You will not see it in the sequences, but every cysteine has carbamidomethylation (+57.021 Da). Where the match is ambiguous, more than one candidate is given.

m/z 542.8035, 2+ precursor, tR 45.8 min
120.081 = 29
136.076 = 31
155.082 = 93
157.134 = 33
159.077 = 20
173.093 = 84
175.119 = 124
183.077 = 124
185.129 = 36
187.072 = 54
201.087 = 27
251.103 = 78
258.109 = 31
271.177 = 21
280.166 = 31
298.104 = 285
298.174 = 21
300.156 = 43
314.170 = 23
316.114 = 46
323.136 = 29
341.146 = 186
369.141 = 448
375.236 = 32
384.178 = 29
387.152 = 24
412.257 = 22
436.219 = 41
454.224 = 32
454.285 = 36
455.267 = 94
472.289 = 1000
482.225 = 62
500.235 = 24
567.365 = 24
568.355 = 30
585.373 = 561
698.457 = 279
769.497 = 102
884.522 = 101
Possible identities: {"EADALLPSLR": "99%"}
Chemical formula: C47H81N13O16; Backbone bonds with an ion: 7 of 9; Protein match: Alsin (ALS2, Q96Q42); Location: 516-525; Organism: Homo sapiens; Order not fixed by the main ion series: E1-A2, S8-L9
Peak labels:
175.119 → y1
375.236 → y3
472.289 → y4
585.373 → y5
698.457 → y6
769.497 → y7
884.522 → y8
201.087 → b2
316.114 → b3
387.152 → b4
500.235 → b5
271.177 → y2-NH3
455.267 → y4-NH3
567.365 → y5-H2O
183.077 → b2-H2O
298.104 → b3-H2O
369.141 → b4-H2O
482.225 → b5-H2O
173.093 → a2
157.134 → int AL-CO
159.077 → int AD-CO
185.129 → int AL
187.072 → int AD
258.109 → int ADA
280.166 → int LPS-H2O
298.174 → int LPS
300.156 → int DAL

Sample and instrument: Source species: Homo sapiens. For these spectra the fragmentation method was HCD.